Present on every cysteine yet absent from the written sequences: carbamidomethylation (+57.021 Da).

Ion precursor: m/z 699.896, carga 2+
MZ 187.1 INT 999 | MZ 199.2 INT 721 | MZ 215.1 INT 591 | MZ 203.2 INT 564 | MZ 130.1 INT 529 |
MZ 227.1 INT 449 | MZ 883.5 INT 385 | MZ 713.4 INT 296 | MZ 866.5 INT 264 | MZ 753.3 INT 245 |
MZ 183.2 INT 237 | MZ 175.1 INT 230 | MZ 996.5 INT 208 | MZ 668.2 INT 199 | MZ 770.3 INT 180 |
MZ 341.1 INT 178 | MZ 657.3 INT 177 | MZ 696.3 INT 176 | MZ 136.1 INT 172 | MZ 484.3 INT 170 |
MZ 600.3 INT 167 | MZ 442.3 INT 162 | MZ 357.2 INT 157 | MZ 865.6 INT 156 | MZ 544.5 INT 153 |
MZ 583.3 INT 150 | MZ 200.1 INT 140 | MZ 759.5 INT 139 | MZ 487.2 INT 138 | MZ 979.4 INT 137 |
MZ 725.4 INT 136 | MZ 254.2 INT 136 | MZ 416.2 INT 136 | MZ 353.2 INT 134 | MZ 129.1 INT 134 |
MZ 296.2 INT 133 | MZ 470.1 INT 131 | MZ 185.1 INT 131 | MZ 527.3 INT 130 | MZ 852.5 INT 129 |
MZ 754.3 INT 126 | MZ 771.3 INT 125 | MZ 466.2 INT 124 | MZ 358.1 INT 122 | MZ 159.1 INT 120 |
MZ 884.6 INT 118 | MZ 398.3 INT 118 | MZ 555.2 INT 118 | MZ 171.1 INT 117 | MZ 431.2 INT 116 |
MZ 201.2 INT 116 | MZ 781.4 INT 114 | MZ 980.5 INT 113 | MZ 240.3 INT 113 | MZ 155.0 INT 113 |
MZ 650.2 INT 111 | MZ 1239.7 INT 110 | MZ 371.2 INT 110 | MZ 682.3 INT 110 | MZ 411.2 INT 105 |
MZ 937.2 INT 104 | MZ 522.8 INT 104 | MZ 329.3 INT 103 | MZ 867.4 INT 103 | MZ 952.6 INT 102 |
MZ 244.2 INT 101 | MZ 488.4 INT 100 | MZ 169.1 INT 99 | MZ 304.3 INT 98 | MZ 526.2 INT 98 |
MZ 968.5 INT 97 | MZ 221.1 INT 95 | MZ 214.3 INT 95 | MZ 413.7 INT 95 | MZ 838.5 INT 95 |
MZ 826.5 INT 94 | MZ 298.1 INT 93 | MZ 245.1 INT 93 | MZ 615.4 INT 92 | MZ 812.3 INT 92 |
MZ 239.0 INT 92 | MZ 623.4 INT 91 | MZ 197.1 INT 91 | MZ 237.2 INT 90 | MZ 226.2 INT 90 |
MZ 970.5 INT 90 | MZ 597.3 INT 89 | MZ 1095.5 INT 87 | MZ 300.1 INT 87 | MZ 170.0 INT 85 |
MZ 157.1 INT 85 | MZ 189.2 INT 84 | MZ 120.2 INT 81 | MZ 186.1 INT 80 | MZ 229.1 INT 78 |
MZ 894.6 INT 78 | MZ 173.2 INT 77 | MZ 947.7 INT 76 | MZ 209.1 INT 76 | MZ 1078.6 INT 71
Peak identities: 185.1 = y(2)-H2O+, 199.2 = a(2)+, 203.2 = y(2)+, 209.1 = b(2)-H2O+, 227.1 = b(2)+, 298.1 = b(3)+, 304.3 = y(3)+, 442.3 = a(5)+, 696.3 = b(7)-NH3+, 713.4 = b(7)+, 826.5 = b(8)+, 883.5 = b(9)+, 884.6 = b(9)+ isotope, 996.5 = b(10)+, 1078.6 = b(11)-NH3+
Possible identities:
1) LLAGDNELGLVTLA (0.99)
PTMs: none
Calculated monoisotopic mass: 1397.7766 Da
Cleavages seen: 8 of 13
Protein: glycogen phosphorylase (MSMEG_4915, A0R1Y2)
Location: 853-866
Organism: Mycolicibacterium smegmatis

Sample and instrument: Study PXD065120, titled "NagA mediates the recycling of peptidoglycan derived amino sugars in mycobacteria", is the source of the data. The sample comes from Mycolicibacterium smegmatis. Sample conditions: material: whole cells; medium: Middlebrook 7H9; time: mid-exponential phase (OD600 0.8); genotype: wild type. The protein sample was treated with trypsin for digestion. The instrument in this experiment was Orbitrap Fusion. Fragments were measured at unit resolution, so match them within 0.5 m/z.